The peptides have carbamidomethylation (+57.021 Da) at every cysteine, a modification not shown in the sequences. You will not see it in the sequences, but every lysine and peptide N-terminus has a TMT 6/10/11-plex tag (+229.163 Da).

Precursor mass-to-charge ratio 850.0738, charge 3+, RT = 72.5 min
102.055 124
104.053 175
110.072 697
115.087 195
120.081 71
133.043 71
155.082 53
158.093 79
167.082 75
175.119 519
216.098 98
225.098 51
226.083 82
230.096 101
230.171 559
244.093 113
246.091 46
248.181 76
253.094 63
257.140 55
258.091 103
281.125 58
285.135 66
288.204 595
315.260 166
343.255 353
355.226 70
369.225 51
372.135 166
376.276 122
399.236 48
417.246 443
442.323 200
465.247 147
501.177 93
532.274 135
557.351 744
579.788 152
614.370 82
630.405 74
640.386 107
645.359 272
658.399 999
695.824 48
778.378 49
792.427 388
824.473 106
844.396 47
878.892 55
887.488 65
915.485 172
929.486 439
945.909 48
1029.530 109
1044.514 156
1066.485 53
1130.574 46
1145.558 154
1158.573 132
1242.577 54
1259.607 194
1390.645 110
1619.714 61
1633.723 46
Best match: IVDTPCNEMNTDHFLDEIR (0.99)
Elemental formula: C105[13C]4H171N28[15N]O37S2; Precursor mass error: +2.3 ppm; Explained intensity: 90%; Backbone bonds with an ion: 17 of 18; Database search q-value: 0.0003; Taxon: Oreochromis niloticus; Order taken from the database: P5-C6
Explained peaks: y1 = 175.119, y2 = 288.204, y3 = 417.246, y4 = 532.274, y5 = 645.359, y6 = 792.427, y7 = 929.486, y7 2+ = 465.247, y8 = 1044.514, y9 = 1145.558, y10 = 1259.607, y11 = 1390.645, y11 2+ = 695.824, y13 = 1633.723, y15 2+ = 945.909, b1 = 343.255, b2 = 442.323, b3 = 557.351, b4 = 658.399, b6 = 915.485, b7 = 1029.530, b8 = 1158.573, b12 = 1619.714, b13 2+ = 878.892, b16 2+ = 1066.485, y1-NH3 = 158.093, y3-H2O = 399.236, y10-NH3 = 1242.577, b4-H2O = 640.386, a1 = 315.260, a4 = 630.405, a6 = 887.488, a8 = 1130.574, parent-NH3 3+ = 844.396, internal NT = 216.098, internal DH-CO = 225.098, internal NE-H2O = 226.083, internal PC-CO = 230.096, internal NE = 244.093, internal MN = 246.091, internal DH = 253.094, internal HF-CO = 257.140, internal PC = 258.091, internal HF = 285.135, internal PCN = 372.135, internal PCNE = 501.177, immonium E = 102.055, immonium M = 104.053, immonium H = 110.072, immonium F = 120.081, immonium C(cam) = 133.043, intact tag = 230.171

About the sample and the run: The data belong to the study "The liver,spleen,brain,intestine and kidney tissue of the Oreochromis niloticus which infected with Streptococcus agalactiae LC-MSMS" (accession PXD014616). Sample origin: Oreochromis niloticus niloticus. Digestion was done with trypsin. The spectra come from Q Exactive, and fragmentation was by HCD.